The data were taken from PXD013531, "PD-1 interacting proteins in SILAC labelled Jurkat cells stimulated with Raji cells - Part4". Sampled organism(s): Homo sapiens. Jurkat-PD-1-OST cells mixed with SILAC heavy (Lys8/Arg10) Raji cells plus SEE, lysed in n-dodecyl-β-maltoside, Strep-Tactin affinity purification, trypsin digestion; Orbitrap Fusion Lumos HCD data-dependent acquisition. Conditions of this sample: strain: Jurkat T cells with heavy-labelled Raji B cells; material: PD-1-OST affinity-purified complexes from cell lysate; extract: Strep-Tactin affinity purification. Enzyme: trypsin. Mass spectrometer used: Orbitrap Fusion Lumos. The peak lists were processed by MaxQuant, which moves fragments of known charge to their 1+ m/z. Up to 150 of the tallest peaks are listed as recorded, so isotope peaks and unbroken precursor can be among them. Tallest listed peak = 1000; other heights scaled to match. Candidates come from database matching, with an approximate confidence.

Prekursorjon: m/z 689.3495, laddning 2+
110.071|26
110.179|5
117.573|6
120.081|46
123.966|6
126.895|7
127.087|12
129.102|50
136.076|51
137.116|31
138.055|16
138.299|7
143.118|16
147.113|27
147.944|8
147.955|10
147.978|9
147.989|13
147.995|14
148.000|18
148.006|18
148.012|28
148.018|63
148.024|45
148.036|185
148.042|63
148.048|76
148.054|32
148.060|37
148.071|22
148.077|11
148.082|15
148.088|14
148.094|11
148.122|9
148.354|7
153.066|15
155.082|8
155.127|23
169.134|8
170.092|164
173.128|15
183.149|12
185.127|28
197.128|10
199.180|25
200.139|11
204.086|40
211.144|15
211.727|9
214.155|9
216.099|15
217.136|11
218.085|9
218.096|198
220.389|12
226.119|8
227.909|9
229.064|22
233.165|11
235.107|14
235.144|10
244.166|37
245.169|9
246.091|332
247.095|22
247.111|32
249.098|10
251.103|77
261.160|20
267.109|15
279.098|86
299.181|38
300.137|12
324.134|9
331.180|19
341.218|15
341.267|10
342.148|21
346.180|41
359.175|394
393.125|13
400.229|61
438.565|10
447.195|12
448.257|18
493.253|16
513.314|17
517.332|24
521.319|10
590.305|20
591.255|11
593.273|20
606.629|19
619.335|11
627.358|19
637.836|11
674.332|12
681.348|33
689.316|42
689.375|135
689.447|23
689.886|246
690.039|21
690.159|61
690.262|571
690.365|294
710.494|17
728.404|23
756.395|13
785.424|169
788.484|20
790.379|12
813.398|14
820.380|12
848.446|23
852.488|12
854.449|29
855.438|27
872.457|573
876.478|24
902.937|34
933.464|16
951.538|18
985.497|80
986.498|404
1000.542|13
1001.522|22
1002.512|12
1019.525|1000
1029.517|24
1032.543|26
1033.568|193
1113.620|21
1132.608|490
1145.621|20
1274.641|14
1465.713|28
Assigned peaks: y(1) +K(+8) 155.127, y(3) +SG 299.181, y(4) +T 400.229, y(5) +I 513.314, y(6) +N 627.358, y(7) +T 728.404, y(8) +G 785.424, y(9) +S 872.457, y(10) +F 1019.525, y(11) +L 1132.608, b(2) +NM 246.091, b(3) +L 359.175, b(5) +FS 593.273, y(1)-18 137.116, y(9)-18 854.449, y(9)-17 855.438, y(10)-18 1001.522, b(2)-17 229.064, b(3)-17 342.148, a(2) 218.096, a(3) 331.180, internal TN 216.099, internal LF-28 233.165, internal FS 235.107, internal LF 261.160, F immonium 120.081, b(2) 13C 247.095
Putative IDs: {"NMLFSGTNITSGK(+8)": "99%"}
Mods: a heavy SILAC label on K13; Elemental formula: C52[13C]6H96N14[15N]2O20S; Protein match: Sarcoplasmic/endoplasmic reticulum calcium ATPase 3 (ATP2A3, Q93084); Position in protein: 206-218; Protein's organism: Homo sapiens